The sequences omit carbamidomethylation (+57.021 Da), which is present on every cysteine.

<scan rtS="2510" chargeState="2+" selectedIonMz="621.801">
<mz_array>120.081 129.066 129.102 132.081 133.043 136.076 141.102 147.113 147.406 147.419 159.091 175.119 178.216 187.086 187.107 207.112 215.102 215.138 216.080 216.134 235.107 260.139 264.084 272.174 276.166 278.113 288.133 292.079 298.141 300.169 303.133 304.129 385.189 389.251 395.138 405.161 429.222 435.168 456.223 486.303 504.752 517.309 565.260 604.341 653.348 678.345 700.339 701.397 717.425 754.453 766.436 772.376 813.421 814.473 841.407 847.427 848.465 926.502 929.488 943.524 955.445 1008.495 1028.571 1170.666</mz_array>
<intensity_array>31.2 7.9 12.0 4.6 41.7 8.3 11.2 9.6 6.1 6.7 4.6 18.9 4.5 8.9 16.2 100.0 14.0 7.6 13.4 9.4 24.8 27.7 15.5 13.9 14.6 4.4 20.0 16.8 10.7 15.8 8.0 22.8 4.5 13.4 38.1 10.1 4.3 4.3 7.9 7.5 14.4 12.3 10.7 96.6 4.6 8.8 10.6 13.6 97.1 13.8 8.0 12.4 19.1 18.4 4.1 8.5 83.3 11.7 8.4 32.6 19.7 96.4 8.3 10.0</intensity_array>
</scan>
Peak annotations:
immonium F 120.081
immonium C(cam) 133.043
y1 175.119
a2 207.112
internal-LT 215.138
b2 235.107
internal-CM-CO 264.084
y2 276.166
internal-CM 292.079
y3 389.251
b3 395.138
internal-CML 405.161
y8(2+) 504.752
y4 517.309
y5 604.341
y6 717.425
y7 848.465
y8 1008.495
Interpretation: SFCMLSQLTR - 0.99
Modified residues: only the fixed ones
Elemental formula: C52H87N15O16S2
Calculated monoisotopic mass: 1241.5897 Da
Explained intensity: 59%
Cleavages seen: 8 of 9
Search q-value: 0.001

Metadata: Recorded for this sample: run type: standard; material: synthetic tryptic peptide pool. Peptides were fragmented with HCD and the spectra were recorded on Orbitrap Fusion ETD. Sample: chemically synthesised peptides.